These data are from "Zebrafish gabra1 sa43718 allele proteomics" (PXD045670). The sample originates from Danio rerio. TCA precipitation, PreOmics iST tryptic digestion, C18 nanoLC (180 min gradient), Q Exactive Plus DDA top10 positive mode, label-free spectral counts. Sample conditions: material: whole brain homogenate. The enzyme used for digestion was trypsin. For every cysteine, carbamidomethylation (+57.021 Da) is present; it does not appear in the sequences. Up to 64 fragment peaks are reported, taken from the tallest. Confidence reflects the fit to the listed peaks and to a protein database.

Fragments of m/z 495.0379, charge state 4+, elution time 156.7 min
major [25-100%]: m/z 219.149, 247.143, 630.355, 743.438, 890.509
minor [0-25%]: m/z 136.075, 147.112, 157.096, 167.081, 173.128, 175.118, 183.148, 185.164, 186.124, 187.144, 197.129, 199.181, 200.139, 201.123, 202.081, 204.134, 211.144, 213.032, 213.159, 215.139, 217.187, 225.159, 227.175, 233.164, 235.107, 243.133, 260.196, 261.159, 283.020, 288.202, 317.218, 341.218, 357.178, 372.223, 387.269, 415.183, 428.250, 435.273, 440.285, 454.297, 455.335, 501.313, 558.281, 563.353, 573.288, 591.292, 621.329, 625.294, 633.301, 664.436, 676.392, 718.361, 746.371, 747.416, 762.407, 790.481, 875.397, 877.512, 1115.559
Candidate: VLVALGVPLPSETKPAEEK
Posterior probability: 60%
Next best: something else (prob. 40%)
Precursor neutral mass: 1976.122 Da
Assigned peaks:
- 147.112: y1
- 185.164: a2
- 213.159: b2
- 558.281: y10^2
- 573.288: y5
- 1115.559: y10
Probable co-eluting peptide: VFLENVIR (2+, m/z 495.29): y1 175.118, b2 247.143, y2 288.202, y3 387.269, y4 501.313, y5 630.355, y6 743.438, y7 890.509